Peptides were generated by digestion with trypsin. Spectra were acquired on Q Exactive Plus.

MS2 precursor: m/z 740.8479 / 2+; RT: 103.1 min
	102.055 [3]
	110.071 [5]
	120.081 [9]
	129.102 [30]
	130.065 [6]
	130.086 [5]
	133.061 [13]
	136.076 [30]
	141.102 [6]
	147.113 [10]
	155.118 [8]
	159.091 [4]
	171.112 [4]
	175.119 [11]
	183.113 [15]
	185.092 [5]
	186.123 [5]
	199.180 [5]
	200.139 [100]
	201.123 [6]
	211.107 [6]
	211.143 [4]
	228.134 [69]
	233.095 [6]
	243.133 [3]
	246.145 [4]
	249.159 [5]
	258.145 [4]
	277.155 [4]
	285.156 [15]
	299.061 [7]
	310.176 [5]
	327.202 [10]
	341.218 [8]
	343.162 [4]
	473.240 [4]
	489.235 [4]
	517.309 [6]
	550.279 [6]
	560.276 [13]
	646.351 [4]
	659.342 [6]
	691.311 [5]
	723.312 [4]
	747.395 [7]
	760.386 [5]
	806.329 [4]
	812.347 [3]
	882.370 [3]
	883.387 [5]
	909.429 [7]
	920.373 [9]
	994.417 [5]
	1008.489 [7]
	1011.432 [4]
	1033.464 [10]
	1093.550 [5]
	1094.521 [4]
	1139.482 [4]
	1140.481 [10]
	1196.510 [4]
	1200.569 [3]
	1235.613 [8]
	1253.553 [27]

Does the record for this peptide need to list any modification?
No.

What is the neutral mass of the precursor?
1479.681 Da, found by subtracting 1.00728 from the m/z and multiplying the difference by 2.

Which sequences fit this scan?
NLGYINDMSYYK - 90%

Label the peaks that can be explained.
147.113 is y1, 310.176 is y2, 473.240 is y3, 560.276 is y4, 691.311 is y5, 920.373 is y7, 1033.464 is y8, 1253.553 is y10, 228.134 is b2, 285.156 is b3, 129.102 is y1-H2O, 130.086 is y1-NH3, 211.107 is b2-NH3, 200.139 is a2, 171.112 is internal LG, 249.159 is internal YI-CO, 277.155 is internal YI, 343.162 is internal IND, 136.076 is immonium Y

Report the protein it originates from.
F14J16.7 (Q9LG30), residues 76 to 87; it is shared, with other genes numbering 2.

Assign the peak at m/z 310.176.
m/z 310.176 corresponds to y2, i.e. the last 2 residues (YK), charge 1+.